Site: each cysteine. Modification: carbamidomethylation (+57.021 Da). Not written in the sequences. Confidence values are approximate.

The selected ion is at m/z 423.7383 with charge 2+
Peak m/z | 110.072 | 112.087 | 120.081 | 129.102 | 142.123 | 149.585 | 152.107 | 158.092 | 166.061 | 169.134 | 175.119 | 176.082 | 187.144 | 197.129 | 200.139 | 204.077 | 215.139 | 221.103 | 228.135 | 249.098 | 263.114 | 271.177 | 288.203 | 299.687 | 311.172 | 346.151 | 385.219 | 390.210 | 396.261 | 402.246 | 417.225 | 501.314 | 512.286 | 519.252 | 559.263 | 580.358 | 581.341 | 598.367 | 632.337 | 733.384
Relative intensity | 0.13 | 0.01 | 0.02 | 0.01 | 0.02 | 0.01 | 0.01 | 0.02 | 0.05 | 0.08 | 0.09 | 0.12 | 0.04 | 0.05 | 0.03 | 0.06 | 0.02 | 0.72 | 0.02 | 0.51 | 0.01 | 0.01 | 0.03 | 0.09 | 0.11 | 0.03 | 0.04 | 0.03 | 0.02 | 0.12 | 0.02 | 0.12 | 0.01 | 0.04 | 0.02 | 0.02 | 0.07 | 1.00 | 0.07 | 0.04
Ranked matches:
1. LTLETNR (0.90)
Mods: none
Formula: C35H63N11O13
Calculated monoisotopic mass: 845.4607 Da
Error: +1.6 ppm
Matched intensity: 10%
Backbone bonds with an ion: 5 of 6
Taxon: Clostridioides difficile
Neutral mass: 845.462 Da
Stretches of unproven order: T5-N6
Peak annotations: y1 (175.119); y3 (390.210); y4 (519.252); y5 (632.337); y6 (733.384); b2 (215.139); y1-17 (158.092); b2-18 (197.129); a2 (187.144); immonium R-17 (112.087)

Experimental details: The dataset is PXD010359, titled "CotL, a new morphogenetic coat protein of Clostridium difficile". The sample was obtained from Clostridioides difficile 630. Experimental condition: strain: 630; material: spores; extract: total spore proteins, urea 8 M. Proteins were proteolysed with trypsin. Mass spectrometer Q Exactive HF, fragmentation HCD.